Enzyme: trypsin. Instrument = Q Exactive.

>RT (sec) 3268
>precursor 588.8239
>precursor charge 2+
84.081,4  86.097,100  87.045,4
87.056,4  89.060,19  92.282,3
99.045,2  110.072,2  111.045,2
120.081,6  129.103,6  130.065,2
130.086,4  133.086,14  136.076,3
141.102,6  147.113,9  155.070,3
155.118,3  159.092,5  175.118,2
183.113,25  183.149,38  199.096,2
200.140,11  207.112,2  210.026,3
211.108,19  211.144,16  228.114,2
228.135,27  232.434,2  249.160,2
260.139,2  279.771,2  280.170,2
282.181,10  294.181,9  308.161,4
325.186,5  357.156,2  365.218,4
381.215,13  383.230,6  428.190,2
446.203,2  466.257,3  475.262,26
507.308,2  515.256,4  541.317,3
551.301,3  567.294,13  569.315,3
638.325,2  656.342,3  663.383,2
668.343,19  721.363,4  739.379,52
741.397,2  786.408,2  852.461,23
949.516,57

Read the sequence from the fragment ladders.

Precursor neutral mass is 1175.633 Da (m/z 588.8239, charge state 2+).

Here is the y series, read from the C-terminus and starting from water plus a proton (19.018):
y1 147.113: +128.095 = K
y2 294.181: +147.068 = F
y3 381.215: +87.034 = S
y4 567.294: +186.079 = W
y5 668.343: +101.049 = T
y6 739.379: +71.036 = A
y7 852.461: +113.082 = L/I
y8 949.516: +97.055 = P
From the final y ion to the whole peptide (MH+): 227.12 = tentatively A + R, or L/I + N, or Q + V, order unknown

b fragments, read from the N-terminus, starting with one proton (1.007):
b2 228.135: +227.128 = tentatively A + R, or L/I + N, or Q + V, order unknown
b3 325.186: +97.051 = P

Combined: (227.128 Da)PLATWSFK. These steps give only the mass of each gap. L = Leu or Ile.

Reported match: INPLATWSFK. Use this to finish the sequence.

Gap 227.128 -> IN (227.127)
The whole peptide comes to 1175.634 Da, against 1175.633 measured.

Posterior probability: 99%
Fragment assignments: immonium L/I at 86.10 | y8 at 949.52 | y6 at 739.38 | int(PL-28) at 183.15 | b2 at 228.14 | y8^2 at 475.26 | y7 at 852.46 | b2-17 at 211.11 | y5 at 668.34 | int(PL) at 211.14 | y4 at 567.29 | y3 at 381.22 | a2 at 200.14 | int(PLA) at 282.18 | y2 at 294.18 | y1 at 147.11 | immonium F at 120.08 | y1-18 at 129.10 | int(PLAT) at 383.23 | immonium W at 159.09 | b3 at 325.19 | immonium K-17 at 84.08 | y6-18 at 721.36 | y1-17 at 130.09 | b3-17 at 308.16 | immonium N at 87.06 | int(PLATWS) at 656.34 | y8-18^2 at 466.26 | int(ATWS) at 446.20